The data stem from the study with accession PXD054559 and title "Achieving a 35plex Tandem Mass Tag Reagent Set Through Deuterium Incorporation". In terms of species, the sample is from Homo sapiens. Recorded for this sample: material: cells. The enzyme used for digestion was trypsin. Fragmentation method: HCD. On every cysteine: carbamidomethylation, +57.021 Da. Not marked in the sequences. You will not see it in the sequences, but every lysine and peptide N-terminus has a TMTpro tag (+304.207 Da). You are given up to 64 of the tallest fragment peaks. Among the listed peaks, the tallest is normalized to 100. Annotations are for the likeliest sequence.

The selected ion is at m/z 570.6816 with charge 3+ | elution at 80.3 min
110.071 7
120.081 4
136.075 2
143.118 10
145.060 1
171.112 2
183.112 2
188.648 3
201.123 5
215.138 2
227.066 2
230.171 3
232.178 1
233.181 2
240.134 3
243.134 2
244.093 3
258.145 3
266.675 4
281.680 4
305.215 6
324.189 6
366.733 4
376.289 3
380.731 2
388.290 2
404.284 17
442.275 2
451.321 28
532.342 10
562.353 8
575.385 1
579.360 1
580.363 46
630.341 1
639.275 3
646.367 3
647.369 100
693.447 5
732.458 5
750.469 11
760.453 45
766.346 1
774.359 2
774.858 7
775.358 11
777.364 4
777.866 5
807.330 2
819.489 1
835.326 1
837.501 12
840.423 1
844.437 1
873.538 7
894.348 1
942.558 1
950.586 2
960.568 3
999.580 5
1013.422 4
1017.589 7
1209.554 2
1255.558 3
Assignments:
- 451.321: y1 +K
- 580.363: y2 +E
- 693.447: y3 +I
- 750.469: y4 +G
- 837.501: y5 +S
- 950.586: y6 +L
- 404.284: b1 +V
- 532.342: b2 +Q
- 647.369: b3 +D
- 760.453: b4 +I
- 873.538: b5 +L
- 960.568: b6 +S
- 1017.589: b7 +G
- 562.353: y2-H2O
- 281.680: y2-H2O 2+
- 732.458: y4-H2O
- 366.733: y4-H2O 2+
- 819.489: y5-H2O
- 630.341: b3-NH3
- 942.558: b6-H2O
- 999.580: b7-H2O
- 376.289: a1
- 143.118: internal GI-CO
- 145.060: internal SG
- 171.112: internal GI
- 183.112: internal LS-H2O
- 201.123: internal LS
- 215.138: internal IE-CO
- 240.134: internal LSG-H2O
- 243.134: internal IE
- 244.093: internal QD
- 258.145: internal LSG
- 305.215: intact tag
Leading candidate: VQDILSGIEK (confidence 0.99)
Formula: C64[13C]14H134N14[15N]4O23
Monoisotopic mass: 1709.0220 Da
Mass error: +0.5 ppm
Share of listed intensity explained: 79%
Backbone bonds with an ion: 9 of 9
Protein match: Fibronectin type III domain-containing protein 3B (FNDC3B, Q53EP0)
Position in protein: 272-281
Species: Homo sapiens
Measured neutral mass: 1709.023 Da